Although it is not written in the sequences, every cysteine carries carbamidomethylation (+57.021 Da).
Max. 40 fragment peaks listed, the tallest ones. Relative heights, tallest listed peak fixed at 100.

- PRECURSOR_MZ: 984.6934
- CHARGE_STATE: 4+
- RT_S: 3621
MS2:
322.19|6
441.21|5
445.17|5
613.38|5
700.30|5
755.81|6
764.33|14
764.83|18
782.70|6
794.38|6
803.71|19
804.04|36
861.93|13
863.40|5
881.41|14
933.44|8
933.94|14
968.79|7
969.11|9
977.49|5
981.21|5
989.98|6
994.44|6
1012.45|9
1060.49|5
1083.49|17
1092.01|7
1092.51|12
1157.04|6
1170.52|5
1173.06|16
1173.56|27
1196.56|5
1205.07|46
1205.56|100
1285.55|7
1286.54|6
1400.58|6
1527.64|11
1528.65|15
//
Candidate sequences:
* ALHGEATNSMASDNQPEGM(ox)ISESLDNLESM(ox)MPNKVR	about even
* ALHGEATNSMASDNQPEGM(ox)ISESLDNLESMM(ox)PNKVR	less likely
The site of the modification is ambiguous.
Source protein: Double-stranded RNA-specific adenosine deaminase (ADAR, P55265) | Position in protein: 679-714 | Taxon: Homo sapiens
Peaks accounted for under the best match: b3 322.19; b9^2+ 441.21; internal-SDNQ 445.17; y5 613.38; b14^2+ 700.30; b15-NH3^2+ 755.81; b15^2+ 764.33; b15^2+ M+1 764.83; b8 794.38; y21^3+ 803.71; y21^3+ M+1 804.04; b9-H2O 863.40; b9 881.41; y16^2+ 933.44; y16^2+ M+1 933.94; y17^2+ 989.98; b10-H2O 994.44; b10 1012.45; b11 1083.49; y19^2+ 1092.01; y19^2+ M+1 1092.51; b12 1170.52; y21-CH4SO^2+ 1173.06; y21-CH4SO^2+ M+1 1173.56; y21-NH3^2+ 1196.56; y21^2+ 1205.07; y21^2+ M+1 1205.56; b13 1285.55; b15 1527.64; b15 M+1 1528.65

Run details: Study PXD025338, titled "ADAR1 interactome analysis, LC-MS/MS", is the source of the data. Taxon: Homo sapiens. Recorded for this sample: strain: HEK-293T; material: cells. Proteins were digested with trypsin. Acquired on Q Exactive with HCD.